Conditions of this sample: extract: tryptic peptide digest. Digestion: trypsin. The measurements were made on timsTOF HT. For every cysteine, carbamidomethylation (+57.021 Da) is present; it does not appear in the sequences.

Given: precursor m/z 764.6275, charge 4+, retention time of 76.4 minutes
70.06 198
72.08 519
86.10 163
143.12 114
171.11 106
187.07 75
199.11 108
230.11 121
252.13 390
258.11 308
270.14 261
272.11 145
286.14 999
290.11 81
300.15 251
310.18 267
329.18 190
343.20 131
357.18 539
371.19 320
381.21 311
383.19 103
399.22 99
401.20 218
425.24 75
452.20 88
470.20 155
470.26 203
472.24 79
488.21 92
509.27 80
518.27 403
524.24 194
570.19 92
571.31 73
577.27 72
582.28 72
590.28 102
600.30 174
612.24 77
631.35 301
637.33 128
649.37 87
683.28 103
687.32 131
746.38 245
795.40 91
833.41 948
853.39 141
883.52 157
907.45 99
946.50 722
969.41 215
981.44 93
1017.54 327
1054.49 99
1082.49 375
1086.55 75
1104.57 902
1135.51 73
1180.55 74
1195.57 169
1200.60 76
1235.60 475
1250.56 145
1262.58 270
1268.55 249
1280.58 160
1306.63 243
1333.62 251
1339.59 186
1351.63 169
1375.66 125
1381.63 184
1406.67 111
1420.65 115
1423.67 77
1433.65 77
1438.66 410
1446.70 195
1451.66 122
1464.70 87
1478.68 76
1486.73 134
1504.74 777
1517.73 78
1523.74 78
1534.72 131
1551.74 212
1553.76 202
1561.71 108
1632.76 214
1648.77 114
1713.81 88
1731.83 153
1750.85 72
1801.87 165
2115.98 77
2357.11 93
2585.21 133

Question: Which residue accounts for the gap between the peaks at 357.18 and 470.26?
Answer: The residue matching the gap of 113.08 is leucine or isoleucine (L/I), residue mass 113.08.

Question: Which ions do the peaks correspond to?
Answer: 310.18 = y2 +YK, 381.21 = y3 +A, 518.27 = y4 +H, 631.35 = y5 +L, 746.38 = y6 +D, 833.41 = y7 +S, 946.50 = y8 +L, 1017.54 = y9 +A, 509.27 = y9^2+, 1104.57 = y10 +S, 1235.60 = y11 +M, 1306.63 = y12 +A, 1504.74 = y14 +PT, 2115.98 = y19, 2357.11 = y22 +AVA, 171.11 = b2 +VA, 286.14 = b3 +D, 357.18 = b4 +A, 470.26 = b5 +L, 571.31 = b6 +T, 1438.66 = b14, 1551.74 = b15 +L, 1086.55 = y10-H2O, 1486.73 = y14-H2O, 981.44 = y18-NH3^2+, 1420.65 = b14-H2O, 1534.72 = b15-NH3, 1731.83 = b17-H2O, 143.12 = a2, 329.18 = a4, 1523.74 = a15, 187.07 = int(AD), 199.11 = int(PT), 230.11 = int(TQ), 252.13 = int(PTA-H2O), 258.11 = int(ADA), 270.14 = int(PTA), 272.11 = int(AMS-H2O), 290.11 = int(AMS), 300.15 = int(DAL), 343.20 = int(LTQ), 371.19 = int(ADAL), 488.21 = int(PTAMS), 70.06 = imm(P), 72.08 = imm(V), 86.10 = imm(L/I)

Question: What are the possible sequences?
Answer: VADALTQAVAHMDDLPTAMSALSDLHAYK - almost certain

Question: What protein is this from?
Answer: Hemoglobin subunit alpha (HBA, P07405, Felis catus), residues 62 to 90 (shared; other genes: 2).

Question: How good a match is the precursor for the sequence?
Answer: That is an error of +0.6 ppm, since the calculated m/z is 764.6270.

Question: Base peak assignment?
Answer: The ion b3 gives the peak at m/z 286.14; it corresponds to the first 3 residues (VAD), charge 1+.